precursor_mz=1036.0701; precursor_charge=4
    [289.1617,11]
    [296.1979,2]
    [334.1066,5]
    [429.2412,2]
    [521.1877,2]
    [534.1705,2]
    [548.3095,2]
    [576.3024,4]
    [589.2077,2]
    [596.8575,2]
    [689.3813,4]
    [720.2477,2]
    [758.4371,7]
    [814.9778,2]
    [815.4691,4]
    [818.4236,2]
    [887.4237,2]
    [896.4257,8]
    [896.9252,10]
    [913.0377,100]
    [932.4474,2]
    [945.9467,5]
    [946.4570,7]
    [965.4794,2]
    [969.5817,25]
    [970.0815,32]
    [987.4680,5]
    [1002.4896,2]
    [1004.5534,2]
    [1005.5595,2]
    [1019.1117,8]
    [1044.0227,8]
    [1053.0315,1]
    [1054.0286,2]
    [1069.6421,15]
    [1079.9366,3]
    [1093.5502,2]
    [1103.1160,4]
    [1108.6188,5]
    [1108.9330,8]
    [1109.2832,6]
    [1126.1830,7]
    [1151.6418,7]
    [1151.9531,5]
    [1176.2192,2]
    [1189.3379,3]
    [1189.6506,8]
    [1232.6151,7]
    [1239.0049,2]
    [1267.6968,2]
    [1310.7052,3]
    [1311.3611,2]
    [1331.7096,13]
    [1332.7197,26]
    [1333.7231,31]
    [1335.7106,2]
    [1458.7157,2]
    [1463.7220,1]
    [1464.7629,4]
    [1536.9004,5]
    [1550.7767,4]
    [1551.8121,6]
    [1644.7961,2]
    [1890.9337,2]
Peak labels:
| m/z | ion |
|---|---|
| 289.1617 | y3 |
| 596.8575 | y11^2 |
| 758.4371 | y14^2 |
| 814.9778 | y15^2 |
| 913.0377 | y17^2 |
| 969.5817 | y18^2 |
| 1019.1117 | y19^2 |
| 1069.6421 | y20^2 |
| 1126.1830 | y21^2 |
| 1108.6188 | y30^3 |
| 1151.6418 | y31^3 |
| 1189.3379 | y32^3 |
| 429.2412 | b4 |
| 576.3024 | b5 |
| 689.3813 | b6 |
| 818.4236 | b7 |
| 1232.6151 | b11 |
| 1458.7157 | b13 |
| 1644.7961 | b14 |
| 896.4257 | b15^2 |
| 1890.9337 | b16 |
| 945.9467 | b16^2 |
| 1002.4896 | b17^2 |
| 1053.0315 | b18^2 |
| 887.4237 | b15-H2O^2 |
| 1044.0227 | b18-H2O^2 |
| 1093.5502 | b19-H2O^2 |
| 548.3095 | a5 |
| 896.9252 | b15^2 M+1 |
| 970.0815 | y18^2 M+1 |
Proposed peptide: IVESFLESGNRPEWM[Oxidation]VLTVIPVIPPELRPLVPLDGGR
Certainty: 0.90
Modified residues: oxidation on M15 | Formula: C190H306N48O53S | Calculated monoisotopic mass: 4140.2446 Da | Precursor error: +1.6 ppm | Cleavages seen: 17 of 36 | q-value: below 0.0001 | Measured neutral mass: 4140.251 Da

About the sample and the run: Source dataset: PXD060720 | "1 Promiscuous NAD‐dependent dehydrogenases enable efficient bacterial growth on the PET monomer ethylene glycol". Organism(s): Paracoccus denitrificans SD1. Conditions of this sample: material: cells. Digestion of the proteins employed trypsin. Run on Orbitrap Exploris 480, fragmented with HCD.